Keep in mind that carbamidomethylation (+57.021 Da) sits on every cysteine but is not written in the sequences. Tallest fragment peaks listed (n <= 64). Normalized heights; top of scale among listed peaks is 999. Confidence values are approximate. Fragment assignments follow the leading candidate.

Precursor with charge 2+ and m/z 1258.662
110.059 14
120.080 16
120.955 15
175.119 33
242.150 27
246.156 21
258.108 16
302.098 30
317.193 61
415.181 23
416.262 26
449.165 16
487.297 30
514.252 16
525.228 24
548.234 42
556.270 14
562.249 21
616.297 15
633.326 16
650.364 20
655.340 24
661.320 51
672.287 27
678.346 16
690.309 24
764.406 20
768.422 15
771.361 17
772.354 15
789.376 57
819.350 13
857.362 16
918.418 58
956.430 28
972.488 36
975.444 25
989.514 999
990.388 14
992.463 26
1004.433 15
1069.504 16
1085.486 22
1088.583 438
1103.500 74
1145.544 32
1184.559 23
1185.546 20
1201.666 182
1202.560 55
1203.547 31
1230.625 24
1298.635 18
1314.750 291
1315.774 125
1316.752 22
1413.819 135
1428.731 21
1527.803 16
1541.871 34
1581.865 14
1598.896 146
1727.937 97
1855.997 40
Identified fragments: none made
Candidate sequences: unassigned
Measured neutral mass: 2515.309 Da

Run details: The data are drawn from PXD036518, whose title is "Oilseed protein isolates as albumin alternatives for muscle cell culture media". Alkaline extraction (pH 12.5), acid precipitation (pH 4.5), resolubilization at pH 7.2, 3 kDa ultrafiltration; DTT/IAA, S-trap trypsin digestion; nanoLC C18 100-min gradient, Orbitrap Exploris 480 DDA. The sample: organism: Glycine max; material: soybean protein isolate; extract: alkaline extraction, acid precipitation, soluble at pH 7.2, ultrafiltration 3 kDa. The proteins underwent trypsin digestion. Instrument used: Orbitrap Exploris 480. Fragmentation used: HCD.